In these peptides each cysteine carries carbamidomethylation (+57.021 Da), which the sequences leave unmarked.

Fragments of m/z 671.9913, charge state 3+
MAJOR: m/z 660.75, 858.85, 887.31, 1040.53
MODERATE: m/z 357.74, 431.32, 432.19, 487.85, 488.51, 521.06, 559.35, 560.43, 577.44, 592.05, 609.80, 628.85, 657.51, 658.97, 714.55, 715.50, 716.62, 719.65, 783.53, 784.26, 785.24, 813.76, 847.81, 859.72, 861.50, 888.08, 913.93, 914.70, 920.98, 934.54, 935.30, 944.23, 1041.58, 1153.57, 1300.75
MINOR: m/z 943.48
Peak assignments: 861.50 (y9), 609.80 (y13(2+)), 1153.57 (b15), 577.44 (b15(2+)), 783.53 (b20(2+)), 847.81 (b21(2+))
Candidate: EAGGGGVGGPGAKSAAQAAAQTNS - 50%
Precursor neutral mass: 2012.952 Da

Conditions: The sample material stems from Homo sapiens. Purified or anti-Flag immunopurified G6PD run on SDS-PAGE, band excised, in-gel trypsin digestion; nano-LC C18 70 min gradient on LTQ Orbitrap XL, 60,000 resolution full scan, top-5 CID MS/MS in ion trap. Conditions of this sample: genotype: G6PD site-specific acetyl-lysine K89; extract: in-gel trypsin digest of G6PD band. The protease here was trypsin. Fragmented using CID. MS2 resolution: low (0.5 m/z tolerance).